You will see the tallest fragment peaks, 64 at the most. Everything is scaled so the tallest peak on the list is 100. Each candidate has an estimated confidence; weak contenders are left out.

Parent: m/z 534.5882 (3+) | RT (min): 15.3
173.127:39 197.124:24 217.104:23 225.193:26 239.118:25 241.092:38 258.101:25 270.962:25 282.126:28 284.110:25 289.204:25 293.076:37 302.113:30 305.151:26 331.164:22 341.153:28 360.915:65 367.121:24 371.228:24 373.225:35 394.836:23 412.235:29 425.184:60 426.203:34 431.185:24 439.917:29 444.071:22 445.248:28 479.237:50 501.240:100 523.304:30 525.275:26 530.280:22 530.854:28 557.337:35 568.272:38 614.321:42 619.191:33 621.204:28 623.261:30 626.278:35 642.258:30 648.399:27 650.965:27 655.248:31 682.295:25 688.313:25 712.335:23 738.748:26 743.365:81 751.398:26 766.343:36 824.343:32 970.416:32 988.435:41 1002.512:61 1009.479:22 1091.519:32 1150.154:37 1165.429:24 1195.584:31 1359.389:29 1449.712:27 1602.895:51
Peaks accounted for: y5 501.240; y6 614.321; y7 743.365; b8 988.435; y4-H2O 426.203; b5-H2O 568.272; b8-H2O 970.416
Rank 1: QEITNWSELGGPDR
Certainty: 0.60
Other possibilities: something else 0.40
Observed mass: 1600.743 Da

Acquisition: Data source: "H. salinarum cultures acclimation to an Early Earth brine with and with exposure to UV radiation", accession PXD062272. The sample under study is from Halobacterium salinarum NRC-1. Cell envelopes isolated by ultracentrifugation and sucrose gradient; proteins isolated by methanol/chloroform/water extraction, then reduced, alkylated, trypsin-digested and C18-desalted; reversed-phase UHPLC on ESI-Q-TOF (maXis II), positive mode, data-dependent MS/MS. Cleavage enzyme: trypsin. MS/MS acquired on maXis.